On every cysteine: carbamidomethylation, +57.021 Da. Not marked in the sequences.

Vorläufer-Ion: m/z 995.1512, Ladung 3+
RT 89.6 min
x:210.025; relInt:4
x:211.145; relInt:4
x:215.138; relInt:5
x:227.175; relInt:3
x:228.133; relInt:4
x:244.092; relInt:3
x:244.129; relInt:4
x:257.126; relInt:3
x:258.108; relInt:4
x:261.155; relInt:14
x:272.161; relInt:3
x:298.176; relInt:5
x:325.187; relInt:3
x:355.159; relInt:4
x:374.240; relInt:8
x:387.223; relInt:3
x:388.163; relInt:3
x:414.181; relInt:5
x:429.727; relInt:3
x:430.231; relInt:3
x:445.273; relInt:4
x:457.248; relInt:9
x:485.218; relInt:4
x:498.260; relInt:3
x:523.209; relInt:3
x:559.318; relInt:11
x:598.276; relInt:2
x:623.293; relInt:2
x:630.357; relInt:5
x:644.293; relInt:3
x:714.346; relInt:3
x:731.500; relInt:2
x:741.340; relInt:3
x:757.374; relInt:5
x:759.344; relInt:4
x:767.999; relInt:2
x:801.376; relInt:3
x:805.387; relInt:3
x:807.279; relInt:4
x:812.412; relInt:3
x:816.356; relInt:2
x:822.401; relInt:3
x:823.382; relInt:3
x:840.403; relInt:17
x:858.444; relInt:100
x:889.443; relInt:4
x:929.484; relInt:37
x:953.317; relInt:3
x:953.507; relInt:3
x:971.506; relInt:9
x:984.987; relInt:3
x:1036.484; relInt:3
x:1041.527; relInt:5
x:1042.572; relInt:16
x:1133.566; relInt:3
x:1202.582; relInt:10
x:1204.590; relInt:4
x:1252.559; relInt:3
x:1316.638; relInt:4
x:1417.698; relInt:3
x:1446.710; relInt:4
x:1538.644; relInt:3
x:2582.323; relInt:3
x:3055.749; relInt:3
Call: TLTAEDQVISAASCTTNCLAPM[+15.9949]ANALNK at M+2
How sure: moderate, 80%
Next best: TLTAEDQVISAASCTTN[+0.9840]CLAPM[+15.9949]ANALNK at M+1 (very weak, 5%)
Measured neutral mass: 2982.432 Da (M+2 peak)
Peak annotations, taking the likeliest candidate: 261.155 is y2 | 374.240 is y3 | 445.273 is y4 | 559.318 is y5 | 630.357 is y6 | 215.138 is b2 | 387.223 is b4 | 759.344 is b7 | 971.506 is b9 | 244.129 is y2-NH3 | 298.176 is b3-H2O | 498.260 is b5-H2O | 741.340 is b7-H2O | 840.403 is b8-H2O | 257.126 is int. ANA | 272.161 is int. ISA | 388.163 is int. NCL

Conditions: Experimental condition: organism: human gut metagenome; material: feces; clinical group: healthy; extract: protein fraction from sequential DNA/RNA/protein extraction, in-gel tryptic digest. The proteins had been digested by trypsin. Note that the instrument was Q Exactive HF.